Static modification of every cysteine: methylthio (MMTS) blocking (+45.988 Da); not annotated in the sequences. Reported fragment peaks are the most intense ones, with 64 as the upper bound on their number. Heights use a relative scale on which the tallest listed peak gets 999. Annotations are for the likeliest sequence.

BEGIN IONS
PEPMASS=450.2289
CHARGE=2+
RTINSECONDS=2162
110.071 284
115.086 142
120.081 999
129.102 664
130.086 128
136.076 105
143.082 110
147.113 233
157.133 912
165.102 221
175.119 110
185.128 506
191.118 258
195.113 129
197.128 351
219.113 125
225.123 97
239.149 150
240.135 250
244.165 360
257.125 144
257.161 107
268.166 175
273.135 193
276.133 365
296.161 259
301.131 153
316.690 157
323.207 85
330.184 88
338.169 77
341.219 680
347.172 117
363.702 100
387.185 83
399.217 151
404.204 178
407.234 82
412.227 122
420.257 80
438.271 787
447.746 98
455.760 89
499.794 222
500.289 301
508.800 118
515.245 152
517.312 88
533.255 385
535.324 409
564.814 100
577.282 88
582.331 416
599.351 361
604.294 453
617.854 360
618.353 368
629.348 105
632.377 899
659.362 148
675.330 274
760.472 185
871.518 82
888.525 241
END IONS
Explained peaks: y1+ +K at 147.113; y4+ +EQE at 533.255; y5+ +A at 604.294; y6+ +A at 675.330; y6++ at 338.169; b2+ +[Gln->pyro-Glu]-QL at 225.123; b3+ +A at 296.161; y1-H2O+ at 129.102; y1-NH3+ at 130.086; y3-NH3+ at 387.185; y4-H2O+ at 515.245; a2+ at 197.128; a3+ at 268.166
Peptide call: [Gln->pyro-Glu]-QLAAEQEK
Estimated confidence: 95%
Theoretical neutral mass: 898.4396 Da
Mass error: +4.0 ppm
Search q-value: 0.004
From protein: Electron transfer flavoprotein-ubiquinone oxidoreductase, mitochondrial (Etfdh, Q6UPE1)
Position in protein: 88-95
Observed mass: 898.443 Da
Probable co-eluting peptide: LAFQQKPPPPPK (3+, m/z 449.93): b2+ at 185.128; y2+ at 244.165; y3+ at 341.219; y4+ at 438.271; y5+ at 535.324; y6+ at 632.377; y7+ at 760.472; y8+ at 888.525

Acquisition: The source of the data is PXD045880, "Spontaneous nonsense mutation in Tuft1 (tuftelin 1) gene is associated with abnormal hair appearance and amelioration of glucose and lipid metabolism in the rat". Organism: Rattus norvegicus. Sample details: strain: BXH6 recombinant inbred; material: liver; genotype: Tuft1 nonsense mutant. The protein sample was treated with trypsin for digestion. The instrument was Orbitrap Exploris 480, and the fragmentation method was HCD.